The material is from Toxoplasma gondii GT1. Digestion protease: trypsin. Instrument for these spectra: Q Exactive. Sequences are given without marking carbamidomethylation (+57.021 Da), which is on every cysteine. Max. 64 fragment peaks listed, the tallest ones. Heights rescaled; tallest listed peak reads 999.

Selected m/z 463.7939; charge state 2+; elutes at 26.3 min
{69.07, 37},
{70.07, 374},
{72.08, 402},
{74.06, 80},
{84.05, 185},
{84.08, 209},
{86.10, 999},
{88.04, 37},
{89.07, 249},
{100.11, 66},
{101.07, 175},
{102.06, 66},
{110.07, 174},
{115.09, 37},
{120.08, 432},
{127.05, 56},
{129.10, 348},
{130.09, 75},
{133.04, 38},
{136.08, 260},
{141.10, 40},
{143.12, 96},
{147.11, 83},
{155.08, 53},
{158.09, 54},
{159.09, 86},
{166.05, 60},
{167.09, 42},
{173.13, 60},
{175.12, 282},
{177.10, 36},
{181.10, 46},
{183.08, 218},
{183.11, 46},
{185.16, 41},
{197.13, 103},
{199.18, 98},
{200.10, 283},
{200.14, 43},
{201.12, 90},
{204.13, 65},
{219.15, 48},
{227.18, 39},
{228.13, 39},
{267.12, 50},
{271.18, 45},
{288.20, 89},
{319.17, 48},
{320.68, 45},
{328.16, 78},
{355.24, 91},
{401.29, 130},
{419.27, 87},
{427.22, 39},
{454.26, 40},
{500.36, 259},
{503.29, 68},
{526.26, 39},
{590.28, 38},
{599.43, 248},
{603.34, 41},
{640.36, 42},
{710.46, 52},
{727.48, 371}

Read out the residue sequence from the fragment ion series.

The neutral mass calculated from the precursor m/z 463.7939 and charge 2+ is 925.573 Da.

Here is the y series, read from the C-terminus and starting from water plus a proton (19.018):
y1 175.12: +156.10 = R
y2 288.20: +113.08 = L/I
y3 401.29: +113.09 = L/I
y4 500.36: +99.07 = V
y5 599.43: +99.07 = V
y6 727.48: +128.05 = Q
Whole peptide (MH+) minus the last y ion: 199.10 = a gap that may be A + Q (this step gives no order)

b ions: N-terminus first, starting mass one proton (1.007):
b2 200.10: +199.09 = a gap that may be A + Q (this step gives no order)
b3 328.16: +128.06 = Q

From these steps alone: [199.09]QVVLLR. L = Leu or Ile.

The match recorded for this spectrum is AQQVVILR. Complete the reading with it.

199.09 = AQ (calculated 199.096)
The peptide's calculated mass is 925.571 Da.

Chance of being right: 0.99
Annotated peaks: 72.08 V immonium; 84.05 Q-NH3 immonium; 86.10 L/I immonium; 101.07 Q immonium; 158.09 y1-NH3; 175.12 y1; 183.08 b2-NH3; 199.18 IL-CO internal; 200.10 b2; 200.14 QV-CO internal; 227.18 IL internal; 228.13 QV internal; 271.18 y2-NH3; 288.20 y2; 328.16 b3; 401.29 y3; 500.36 y4; 599.43 y5; 710.46 y6-NH3; 727.48 y6